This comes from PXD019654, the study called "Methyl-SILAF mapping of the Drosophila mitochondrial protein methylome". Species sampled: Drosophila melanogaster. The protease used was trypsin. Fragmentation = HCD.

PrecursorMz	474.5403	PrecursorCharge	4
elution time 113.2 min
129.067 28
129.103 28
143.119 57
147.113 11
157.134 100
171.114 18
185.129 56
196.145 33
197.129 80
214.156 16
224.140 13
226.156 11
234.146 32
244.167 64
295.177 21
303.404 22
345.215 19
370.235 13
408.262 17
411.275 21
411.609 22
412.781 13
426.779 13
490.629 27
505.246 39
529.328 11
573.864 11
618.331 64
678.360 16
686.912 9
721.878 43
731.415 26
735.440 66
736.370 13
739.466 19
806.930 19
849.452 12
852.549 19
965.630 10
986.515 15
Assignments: 147.11: y1; 244.17: y2; 345.22: y3; 505.25: y4; 618.33: y5; 731.42: y6; 686.91: y11++; 735.44: y12++; 490.63: y12+++; 129.10: y1-H2O; 226.16: y2-H2O; 224.14: b2-H2O; 295.18: b3-H2O; 408.26: b4-H2O; 573.86: b10-H2O++; 214.16: a2; 529.33: int(PFRK); 739.47: int(PFRKPL)
Best hit: QIALPFRKPLILC[Carbamidomethyl]TPK
Confidence in the match: 99%
Modifications: carbamidomethylation on C13
Calculated monoisotopic mass: 1894.1226 Da
Error: +5.0 ppm
Share of listed intensity explained: 42%
Backbone bonds with an ion: 8 of 15
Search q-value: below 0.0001
Protein match: 2-oxoglutarate dehydrogenase, mitochondrial (Ogdh1, A8JNU6)
Protein positions: 837-852
Measured neutral mass: 1894.132 Da
Stretches of unproven order: Q1-L4, F6-L10